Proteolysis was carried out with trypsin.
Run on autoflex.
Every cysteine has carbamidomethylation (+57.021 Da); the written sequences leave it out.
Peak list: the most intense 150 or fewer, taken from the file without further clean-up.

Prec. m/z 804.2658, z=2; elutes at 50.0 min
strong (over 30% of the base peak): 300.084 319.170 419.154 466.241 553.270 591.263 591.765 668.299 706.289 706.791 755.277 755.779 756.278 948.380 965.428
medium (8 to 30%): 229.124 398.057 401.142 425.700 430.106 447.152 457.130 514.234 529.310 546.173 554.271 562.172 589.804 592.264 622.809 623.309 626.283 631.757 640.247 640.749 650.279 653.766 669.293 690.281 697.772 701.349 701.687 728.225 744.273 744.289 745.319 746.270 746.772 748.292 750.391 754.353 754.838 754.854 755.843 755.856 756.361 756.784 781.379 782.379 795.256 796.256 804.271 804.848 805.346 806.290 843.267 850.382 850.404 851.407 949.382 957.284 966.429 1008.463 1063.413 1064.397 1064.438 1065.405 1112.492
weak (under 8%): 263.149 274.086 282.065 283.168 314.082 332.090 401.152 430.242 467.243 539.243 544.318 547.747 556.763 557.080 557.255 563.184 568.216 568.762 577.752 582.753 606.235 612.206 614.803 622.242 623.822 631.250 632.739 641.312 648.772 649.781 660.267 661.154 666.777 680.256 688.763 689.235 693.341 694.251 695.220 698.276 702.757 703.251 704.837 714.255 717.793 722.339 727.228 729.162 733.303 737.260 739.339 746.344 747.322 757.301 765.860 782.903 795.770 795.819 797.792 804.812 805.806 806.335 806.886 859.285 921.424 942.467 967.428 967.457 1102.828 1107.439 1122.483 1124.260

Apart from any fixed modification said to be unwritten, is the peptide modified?
Yes, the peptide bears phosphorylation on S3 and phosphorylation on S6.

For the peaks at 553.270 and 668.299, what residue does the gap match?
The residue matching the gap of 115.029 is aspartate (D), residue mass 115.027.

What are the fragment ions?
319.17 y3 | 466.24 y4 | 553.27 y5 | 668.30 y6 | 781.38 y7 | 948.38 y8 | 1063.41 y9 | 689.24 y11++ | 398.06 b3 | 650.28 y6-H2O | 850.40 y8-H3PO4 | 425.70 y8-H3PO4++ | 965.43 y9-H3PO4 | 1112.49 y10-H3PO4 | 640.25 y11-H3PO4++ | 697.77 y12-H3PO4++ | 300.08 b3-H3PO4 | 447.15 b4-H3PO4 | 562.17 b5-H3PO4 | 729.16 b6-H3PO4 | 957.28 b8-H3PO4 | 1124.26 b9-H2O | 755.28 p-H3PO4++ | 795.26 p-H2O++ | 804.27 p++ | 467.24 y4 M+1 | 554.27 y5 M+1 | 640.75 y11-H3PO4++ M+1 | 698.28 y12-H3PO4++ M+1 | 755.78 p-H3PO4++ M+1 | 756.28 p-H3PO4++ M+2 | 756.78 p-H3PO4++ M+3 | 782.38 y7 M+1 | 851.41 y8-H3PO4 M+1 | 949.38 y8 M+1 | 966.43 y9-H3PO4 M+1 | 967.43 y9-H3PO4 M+2

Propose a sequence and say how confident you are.
* DDS[+79.9663]FDS[+79.9663]LDSFGSR - 0.99

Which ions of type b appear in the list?
b3.